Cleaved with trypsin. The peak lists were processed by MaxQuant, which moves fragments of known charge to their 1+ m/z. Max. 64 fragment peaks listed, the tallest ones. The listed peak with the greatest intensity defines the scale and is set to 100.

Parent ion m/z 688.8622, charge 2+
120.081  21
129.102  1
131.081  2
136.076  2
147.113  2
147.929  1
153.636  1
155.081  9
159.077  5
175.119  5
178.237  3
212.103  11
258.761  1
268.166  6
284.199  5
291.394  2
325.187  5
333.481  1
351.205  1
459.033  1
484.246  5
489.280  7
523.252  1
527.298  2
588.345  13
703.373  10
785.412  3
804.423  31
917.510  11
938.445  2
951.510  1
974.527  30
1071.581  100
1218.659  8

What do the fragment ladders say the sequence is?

At charge 2+, a precursor m/z of 688.8622 gives a neutral mass of 1375.710 Da.

y ions: C-terminus first, starting mass water plus a proton (19.018):
y1 175.119: +156.101 = R
y(n) 489.280: +314.161 = possibly K + W
y(n) 588.345: +99.065 = V
y(n) 703.373: +115.028 = D
y(n) 804.423: +101.050 = T
y(n) 917.510: +113.087 = L/I
y(n) 974.527: +57.017 = G
y(n) 1071.581: +97.054 = P
y(n) 1218.659: +147.078 = F
Subtracting the last y ion from MH+: 158.06 = possibly A + S, or G + T

Together the steps give {158.06}FPGLTDV{314.161}R, with each open stretch written as its mass. L = Leu or Ile.

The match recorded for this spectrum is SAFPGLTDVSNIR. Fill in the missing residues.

158.06: SA, 158.069 by calculation
314.161: SNI, 314.159 by calculation
The whole peptide comes to 1375.710 Da, against 1375.710 measured.

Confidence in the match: firm, 99%
Peak identities:
  120.081 imm F
  131.081 a2
  155.081 internal PG
  159.077 b2
  175.119 y1
  268.166 internal PGL
  489.280 y4
  588.345 y5
  703.373 y6
  804.423 y7
  917.510 y8
  974.527 y9
  1071.581 y10
  1218.659 y11